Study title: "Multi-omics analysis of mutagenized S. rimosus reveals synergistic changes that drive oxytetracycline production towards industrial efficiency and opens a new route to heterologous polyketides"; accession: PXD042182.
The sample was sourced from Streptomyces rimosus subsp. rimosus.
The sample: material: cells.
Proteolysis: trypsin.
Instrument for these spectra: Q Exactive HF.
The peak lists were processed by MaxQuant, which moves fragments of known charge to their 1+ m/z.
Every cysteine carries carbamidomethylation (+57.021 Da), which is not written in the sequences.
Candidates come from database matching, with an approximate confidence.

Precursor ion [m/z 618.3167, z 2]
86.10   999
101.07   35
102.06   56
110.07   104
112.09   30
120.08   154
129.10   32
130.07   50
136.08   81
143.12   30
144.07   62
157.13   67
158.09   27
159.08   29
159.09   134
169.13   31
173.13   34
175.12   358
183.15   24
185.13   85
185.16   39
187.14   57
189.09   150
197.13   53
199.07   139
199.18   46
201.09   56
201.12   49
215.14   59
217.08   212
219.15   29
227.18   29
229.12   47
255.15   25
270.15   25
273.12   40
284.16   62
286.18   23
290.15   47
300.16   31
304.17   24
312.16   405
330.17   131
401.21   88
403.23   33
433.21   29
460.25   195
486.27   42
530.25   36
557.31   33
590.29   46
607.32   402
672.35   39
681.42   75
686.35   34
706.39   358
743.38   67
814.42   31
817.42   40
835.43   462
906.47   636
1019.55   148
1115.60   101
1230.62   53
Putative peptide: DTLAEVFGLDR (99%)
Chemical formula: C54H86N14O19
Calculated mass: 1234.6194 Da
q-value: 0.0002
Protein: Xanthine dehydrogenase molybdenum-binding subunit (xdhA2, A0ABY3Z7N3)
Taxon: Streptomyces rimosus
Order not shown by the fragments: D1-T2
Fragment annotation: 86.10 is immonium L/I; 102.06 is immonium E; 112.09 is immonium R-NH3; 120.08 is immonium F; 157.13 is int LA-CO; 158.09 is y1-NH3+; 175.12 is y1+; 185.13 is int LA; 187.14 is int TL-CO; 189.09 is a2+; 197.13 is int TL-H2O; 199.07 is b2-H2O+; 201.09 is int AE; 201.12 is int EV-CO; 215.14 is int TL; 217.08 is b2+; 229.12 is int EV; 273.12 is y2-NH3+; 286.18 is int TLA; 290.15 is y2+; 300.16 is int AEV; 304.17 is y5++; 312.16 is b3-H2O+; 330.17 is b3+; 401.21 is b4+; 403.23 is y3+; 433.21 is int EVFG; 460.25 is y4+; 530.25 is b5+; 590.29 is y5-NH3+; 607.32 is y5+; 706.39 is y6+; 817.42 is y7-H2O+; 835.43 is y7+; 906.47 is y8+; 1019.55 is y9+